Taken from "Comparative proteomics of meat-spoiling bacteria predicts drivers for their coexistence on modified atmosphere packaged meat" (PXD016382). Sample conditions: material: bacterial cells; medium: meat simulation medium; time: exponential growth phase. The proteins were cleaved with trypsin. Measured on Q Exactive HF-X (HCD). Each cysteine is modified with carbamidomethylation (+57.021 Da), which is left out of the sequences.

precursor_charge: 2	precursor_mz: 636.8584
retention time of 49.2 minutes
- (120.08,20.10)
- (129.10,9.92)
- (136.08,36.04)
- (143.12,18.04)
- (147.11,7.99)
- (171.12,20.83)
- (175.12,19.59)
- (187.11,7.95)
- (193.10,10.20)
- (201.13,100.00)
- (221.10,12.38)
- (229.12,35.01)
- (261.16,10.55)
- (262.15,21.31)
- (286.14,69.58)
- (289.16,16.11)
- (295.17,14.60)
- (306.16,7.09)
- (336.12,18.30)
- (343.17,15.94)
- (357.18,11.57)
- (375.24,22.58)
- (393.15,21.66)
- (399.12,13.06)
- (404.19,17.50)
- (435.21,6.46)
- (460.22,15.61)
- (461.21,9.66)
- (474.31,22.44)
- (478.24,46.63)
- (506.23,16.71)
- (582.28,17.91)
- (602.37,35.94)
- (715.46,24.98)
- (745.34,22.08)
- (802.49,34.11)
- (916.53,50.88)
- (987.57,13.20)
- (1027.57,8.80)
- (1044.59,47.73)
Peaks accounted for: a2 (201.13), b3 (286.14), y8 (916.53), y10 (1044.59), y5 (602.37), b2 (229.12), y7 (802.49), y6 (715.46), y3 (375.24), y4 (474.31), y2 (262.15), int. LG (171.12), y1 (175.12), int. LG-CO (143.12), y9 (987.57), b4 (357.18), y10-NH3 (1027.57)
Candidate: DLGANSLQVLSR
Assignment confidence: 99%
Modifications: none
Elemental formula: C53H93N17O19
Mass error: +14.8 ppm
Share of listed intensity explained: 60%
Source protein: ABC transporter permease (CKN69_06890, A0A2R8A306)
Protein positions: 167-178
Observed mass: 1271.702 Da
Order not shown by the fragments: D1-L2